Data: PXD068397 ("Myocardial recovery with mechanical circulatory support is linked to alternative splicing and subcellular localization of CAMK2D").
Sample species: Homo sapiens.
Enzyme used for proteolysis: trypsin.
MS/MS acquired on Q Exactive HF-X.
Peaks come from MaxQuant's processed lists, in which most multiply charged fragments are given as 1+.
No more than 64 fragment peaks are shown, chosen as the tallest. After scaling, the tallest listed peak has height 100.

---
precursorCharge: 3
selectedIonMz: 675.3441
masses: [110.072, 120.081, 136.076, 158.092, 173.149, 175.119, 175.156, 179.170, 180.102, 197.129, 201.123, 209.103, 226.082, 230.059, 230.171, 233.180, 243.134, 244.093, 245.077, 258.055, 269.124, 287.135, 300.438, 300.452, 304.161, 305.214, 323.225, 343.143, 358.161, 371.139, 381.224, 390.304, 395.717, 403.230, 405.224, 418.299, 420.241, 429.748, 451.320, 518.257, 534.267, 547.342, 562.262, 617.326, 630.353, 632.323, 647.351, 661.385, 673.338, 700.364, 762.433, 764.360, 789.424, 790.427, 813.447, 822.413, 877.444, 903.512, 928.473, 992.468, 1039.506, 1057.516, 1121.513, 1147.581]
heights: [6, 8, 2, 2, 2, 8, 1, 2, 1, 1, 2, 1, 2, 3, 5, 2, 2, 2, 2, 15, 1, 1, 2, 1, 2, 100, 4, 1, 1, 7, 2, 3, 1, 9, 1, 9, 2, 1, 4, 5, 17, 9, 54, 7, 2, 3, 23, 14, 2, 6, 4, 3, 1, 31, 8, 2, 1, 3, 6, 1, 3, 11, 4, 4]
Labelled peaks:
158.09,y1-NH3+
175.12,y1+
287.14,y2-NH3+
304.16,y2+
305.21,tag ion
358.16,int. IED
390.30,a1+
403.23,y3+
418.30,b1+
518.26,y4+
547.34,b2+
617.33,y5+
661.39,b3+
700.36,y6-CH4SO+
762.43,a4+
764.36,y6+
790.43,b4+
813.45,y7-CH4SO+
877.44,y7+
903.51,b5+
928.47,y8-CH4SO+
992.47,y8+
1057.52,y9-CH4SO+
1121.51,y9+
1147.58,b7+
Candidate sequences:
#1 [+304.2071]-LQ[+0.9840]NEIEDLM[+15.9949]VDVER (prob. 95%)
Modified residues: a TMTpro tag on the N-terminus, deamidation on Q2 and oxidation on M9; Formula: C79[13C]7H143N19[15N]2O32S; Explained intensity: 57%; Backbone bonds with an ion: 13 of 13